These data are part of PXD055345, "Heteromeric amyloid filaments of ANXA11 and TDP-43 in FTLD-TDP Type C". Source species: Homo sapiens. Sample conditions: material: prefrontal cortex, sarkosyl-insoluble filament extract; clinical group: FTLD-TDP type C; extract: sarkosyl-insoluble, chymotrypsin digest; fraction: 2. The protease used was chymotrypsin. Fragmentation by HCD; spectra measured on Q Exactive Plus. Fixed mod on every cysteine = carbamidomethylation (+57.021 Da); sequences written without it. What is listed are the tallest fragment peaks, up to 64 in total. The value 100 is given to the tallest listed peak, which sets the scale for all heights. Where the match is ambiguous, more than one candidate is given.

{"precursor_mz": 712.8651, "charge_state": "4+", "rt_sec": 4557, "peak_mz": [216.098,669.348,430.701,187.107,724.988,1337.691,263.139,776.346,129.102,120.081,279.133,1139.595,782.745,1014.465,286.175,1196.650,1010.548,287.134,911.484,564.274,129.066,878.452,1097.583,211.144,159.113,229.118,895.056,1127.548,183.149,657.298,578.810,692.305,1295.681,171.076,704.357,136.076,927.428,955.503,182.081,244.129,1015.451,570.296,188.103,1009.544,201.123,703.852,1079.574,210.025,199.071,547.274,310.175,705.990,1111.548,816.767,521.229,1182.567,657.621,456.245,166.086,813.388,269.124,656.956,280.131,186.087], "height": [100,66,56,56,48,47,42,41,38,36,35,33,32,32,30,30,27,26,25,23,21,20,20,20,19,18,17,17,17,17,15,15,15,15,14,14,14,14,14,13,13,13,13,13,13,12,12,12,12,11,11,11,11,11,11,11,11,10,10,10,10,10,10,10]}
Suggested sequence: TNANTPDRLQQASLPLLSNTNCKKY selected as M+1 90%
Theoretical neutral mass: 2846.4345 Da | Bonds covered: 11 of 24 | Source protein: Chymotrypsinogen A (P00766) | Location: 147-171 | Species: Bos taurus | Neutral mass: 2847.431 Da (M+1 peak) | Order taken from the database: T1-N2, N4-T5, P6-Q10, Q11-L14, P15-L16, T20-K23
Peak annotations:
imm Y	136.076
y1+	182.081
a2+	188.103
b2-NH3+	199.071
b2+	216.098
b3-H2O+	269.124
b3+	287.134
y2+	310.175
b10-H2O++	547.274
y9++	564.274
y11++	669.348
y20+++	782.745
y6+	813.388
y7+	927.428
y8+	1014.465
b10+	1111.548
y9+	1127.548
y11+	1337.691